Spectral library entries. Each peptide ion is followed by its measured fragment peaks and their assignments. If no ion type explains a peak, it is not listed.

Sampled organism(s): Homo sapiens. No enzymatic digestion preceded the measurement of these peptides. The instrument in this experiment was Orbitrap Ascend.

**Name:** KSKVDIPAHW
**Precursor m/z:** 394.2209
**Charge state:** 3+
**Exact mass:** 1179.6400
110.071;1.00 [imm(H)]
159.092;0.60 [imm(W)]
205.097;0.15 [y1]
216.134;0.22 [b2]
255.627;0.21 [y4^2+]
271.154;0.13 [b5-NH3^2+]
342.156;0.55 [y2]
488.780;0.14 [b9^2+]
510.247;0.34 [y4]
526.788;0.09 [y9^2+]
558.327;0.16 [b5]
P(correct): 0.99

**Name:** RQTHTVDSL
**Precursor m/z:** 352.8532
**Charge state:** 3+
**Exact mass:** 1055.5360
110.071;0.19 [imm(H)]
132.102;0.13 [y1]
285.166;0.08 [b2]
316.151;0.09 [y3-H2O]
358.221;0.05 [a3]
386.215;0.06 [b3]
410.707;0.19 [b7-H2O^2+]
442.207;0.06 [y8-NH3^2+]
454.224;0.06 [b8-H2O^2+]
463.230;0.05 [b8^2+]
523.275;0.71 [b4]
606.311;0.65 [b5-H2O]
624.322;0.61 [b5]
838.416;1.00 [b7]
P(correct): 0.99